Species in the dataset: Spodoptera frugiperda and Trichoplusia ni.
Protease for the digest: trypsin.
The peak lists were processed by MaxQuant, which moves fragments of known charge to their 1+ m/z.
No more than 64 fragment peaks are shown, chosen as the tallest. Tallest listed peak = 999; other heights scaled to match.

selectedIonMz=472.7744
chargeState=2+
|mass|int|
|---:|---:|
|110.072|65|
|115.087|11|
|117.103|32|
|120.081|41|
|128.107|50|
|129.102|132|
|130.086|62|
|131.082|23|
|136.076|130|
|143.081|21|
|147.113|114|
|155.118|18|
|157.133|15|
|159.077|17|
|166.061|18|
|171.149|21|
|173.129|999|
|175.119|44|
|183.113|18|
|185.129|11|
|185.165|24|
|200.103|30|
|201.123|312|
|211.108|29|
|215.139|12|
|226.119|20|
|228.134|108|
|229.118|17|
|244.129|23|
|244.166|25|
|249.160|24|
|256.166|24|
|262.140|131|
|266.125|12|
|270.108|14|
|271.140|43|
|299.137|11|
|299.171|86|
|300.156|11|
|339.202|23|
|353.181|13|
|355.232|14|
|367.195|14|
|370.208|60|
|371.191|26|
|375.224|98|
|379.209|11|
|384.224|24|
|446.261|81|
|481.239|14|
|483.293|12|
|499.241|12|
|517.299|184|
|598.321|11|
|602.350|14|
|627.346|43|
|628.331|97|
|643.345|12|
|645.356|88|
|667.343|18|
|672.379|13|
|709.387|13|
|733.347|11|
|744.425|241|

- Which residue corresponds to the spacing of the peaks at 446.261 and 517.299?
  The spacing comes out at 71.038. That corresponds to alanine (A), residue mass 71.037.

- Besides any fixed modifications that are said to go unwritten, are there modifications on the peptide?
  No modification to report.

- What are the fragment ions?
  y1	147.11
y2	262.14
y3	375.22
y4	446.26
y5	517.30
y6	645.36
y7	744.43
b2	201.12
y1-H2O	129.10
y1-NH3	130.09
y2-H2O	244.13
y6-H2O	627.35
y6-NH3	628.33
b2-H2O	183.11
a2	173.13
internal AA-CO	115.09
internal AA	143.08
internal AL-CO	157.13
internal AL	185.13
internal QA	200.10
internal VQ	228.13
internal LD	229.12
internal AAL	256.17
internal QAA	271.14
internal VQA	299.17
internal ALD	300.16
internal VQAA	370.21
internal AALD	371.19
internal QAAL	384.22

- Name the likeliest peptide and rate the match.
  TVVQAALDK
Probability correct: 99%